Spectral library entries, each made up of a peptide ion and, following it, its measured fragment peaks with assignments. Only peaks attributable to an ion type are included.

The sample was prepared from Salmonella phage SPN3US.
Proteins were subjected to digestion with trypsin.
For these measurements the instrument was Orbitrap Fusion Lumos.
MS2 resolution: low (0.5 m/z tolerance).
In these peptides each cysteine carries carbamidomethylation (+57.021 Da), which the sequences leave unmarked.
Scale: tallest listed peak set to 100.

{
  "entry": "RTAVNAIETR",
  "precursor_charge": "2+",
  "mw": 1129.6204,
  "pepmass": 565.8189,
  "MZ": [129.2,175.2,259.2,276.2,329.3,388.3,557.2,703.4,726.6,827.5,855.5,873.5,956.5,974.6],
  "i": [10,32,9,93,10,9,100,10,13,12,59,9,10,10],
  "assignment": ["a1+","y1+","y2-NH3+","y2+","b3+","y3-NH3+","prec-H2O++","y6+","b7+","a8+","b8+","y8+","b9+","y9+"]
}
Probability: 0.99

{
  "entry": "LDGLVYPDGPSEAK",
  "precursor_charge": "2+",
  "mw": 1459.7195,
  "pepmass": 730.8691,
  "MZ": [129.2,136.2,200.1,201.1,229.1,258.2,286.1,329.1,371.2,399.2,470.3,531.2,588.3,703.2,800.4,801.4,945.5,963.4,1062.4],
  "i": [11,14,12,14,26,9,100,12,38,23,12,13,65,12,95,11,9,70,22],
  "assignment": ["y1-H2O+","immonium Y","y2-H2O+","a2+ or y2-NH3+","b2+","a3+","b3+","y3-H2O+","a4+","b4+","a5+","y5+","y6+","y7+","y8+","y8+ isotope","y9-H2O+","y9+","y10+"]
}
Probability: 0.99

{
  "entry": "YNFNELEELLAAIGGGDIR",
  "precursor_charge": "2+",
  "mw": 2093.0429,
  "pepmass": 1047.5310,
  "MZ": [120.1,175.1,278.1,288.2,425.2,517.2,574.2,575.2,651.2,668.2,687.4,688.3,758.3,759.5,829.4,830.4,942.4,1055.5,1184.5,1185.6,1313.6],
  "i": [19,20,41,100,18,18,65,24,18,15,39,21,54,30,63,40,38,25,25,23,16],
  "assignment": ["immonium F","y1+","b2+","y2+","b3+","y5+","y6+","y6+ isotope","b5-NH3+","b5+","y7+","y7+ isotope","y8+","y8+ isotope","y9+","y9+ isotope","y10+","y11+","y12+","y12+ isotope","y13+"]
}
Probability: 0.99

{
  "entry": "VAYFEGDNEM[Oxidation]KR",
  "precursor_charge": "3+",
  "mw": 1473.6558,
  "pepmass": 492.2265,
  "MZ": [120.1,136.1,143.1,171.1,175.2,303.1,433.2,435.6,497.7,571.4,652.8,865.3,994.3],
  "i": [51,100,47,38,42,25,24,17,28,58,18,37,32],
  "assignment": ["immonium F","immonium Y","a2+","b2+","y1+","y2+","y7++","y10+++","y8++","y9++","y10++","y7+","y8+"]
}
Probability: 0.99